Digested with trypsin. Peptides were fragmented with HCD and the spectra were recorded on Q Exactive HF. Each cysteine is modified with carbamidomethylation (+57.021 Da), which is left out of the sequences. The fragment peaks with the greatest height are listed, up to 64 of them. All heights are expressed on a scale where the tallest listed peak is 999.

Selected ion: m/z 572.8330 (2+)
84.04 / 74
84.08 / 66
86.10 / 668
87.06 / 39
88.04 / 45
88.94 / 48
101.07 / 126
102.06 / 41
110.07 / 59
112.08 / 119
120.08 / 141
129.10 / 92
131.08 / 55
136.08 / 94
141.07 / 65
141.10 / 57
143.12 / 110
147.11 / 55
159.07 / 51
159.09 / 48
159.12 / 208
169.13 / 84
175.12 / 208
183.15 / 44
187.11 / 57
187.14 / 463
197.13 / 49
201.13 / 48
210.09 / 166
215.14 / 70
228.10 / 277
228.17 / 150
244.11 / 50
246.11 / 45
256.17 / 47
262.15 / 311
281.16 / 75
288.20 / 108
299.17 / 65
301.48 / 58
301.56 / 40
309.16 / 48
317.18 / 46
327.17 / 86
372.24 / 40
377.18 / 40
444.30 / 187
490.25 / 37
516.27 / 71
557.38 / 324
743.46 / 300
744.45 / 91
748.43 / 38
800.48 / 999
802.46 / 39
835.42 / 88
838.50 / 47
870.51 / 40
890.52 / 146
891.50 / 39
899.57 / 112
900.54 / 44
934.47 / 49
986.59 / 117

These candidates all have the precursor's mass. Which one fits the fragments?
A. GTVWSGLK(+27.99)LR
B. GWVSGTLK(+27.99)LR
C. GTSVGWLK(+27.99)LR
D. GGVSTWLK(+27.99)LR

C = GTSVGWLK(+27.99)LR. b and y ions with a match: 6 for A, 5 for B, 10 for C and 6 for D.

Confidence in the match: very likely, 90%
Fragment annotation: 86.10 (imm(L/I)), 131.08 (a2), 141.07 (b2-H2O), 159.07 (b2), 159.09 (imm(W)), 175.12 (y1), 187.11 (internal SV), 228.10 (b3-H2O), 244.11 (internal GW), 246.11 (b3), 288.20 (y2), 327.17 (b4-H2O), 372.24 (y5++), 444.30 (y3), 557.38 (y4), 743.46 (y5), 800.48 (y6), 986.59 (y8)